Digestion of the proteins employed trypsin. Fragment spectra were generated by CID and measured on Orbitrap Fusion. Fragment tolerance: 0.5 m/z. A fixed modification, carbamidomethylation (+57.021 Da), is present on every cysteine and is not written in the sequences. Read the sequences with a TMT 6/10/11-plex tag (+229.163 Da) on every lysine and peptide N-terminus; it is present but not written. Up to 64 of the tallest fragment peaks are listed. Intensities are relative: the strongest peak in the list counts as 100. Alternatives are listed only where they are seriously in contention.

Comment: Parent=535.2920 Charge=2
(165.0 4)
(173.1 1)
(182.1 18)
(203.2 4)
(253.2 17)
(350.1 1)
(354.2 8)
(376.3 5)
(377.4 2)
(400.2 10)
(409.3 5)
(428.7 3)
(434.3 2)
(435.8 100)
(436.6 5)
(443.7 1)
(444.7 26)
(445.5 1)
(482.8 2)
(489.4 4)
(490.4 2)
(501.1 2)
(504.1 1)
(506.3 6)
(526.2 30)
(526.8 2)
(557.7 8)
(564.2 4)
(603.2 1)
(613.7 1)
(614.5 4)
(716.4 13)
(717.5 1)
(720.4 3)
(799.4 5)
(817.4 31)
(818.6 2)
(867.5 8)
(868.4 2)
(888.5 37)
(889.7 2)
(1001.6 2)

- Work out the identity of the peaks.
  y1 +Y (182.1), y2 +A (253.2), y3 +T (354.2), y5 +PL (564.2), b2 +FE (506.3), b4 +PL (716.4), b5 +T (817.4), b6 +A (888.5), y1-NH3 (165.0), b5-H2O (799.4), precursor-H2O++ (526.2), b4 iso1 (717.5), b5 iso1 (818.6)

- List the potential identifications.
  FEPLTAY
Match confidence: 99%

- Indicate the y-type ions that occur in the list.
  y1, y2, y3 and y5.

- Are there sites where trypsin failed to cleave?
  The peptide contains none.

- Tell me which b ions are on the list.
  b2, b4, b5 and b6.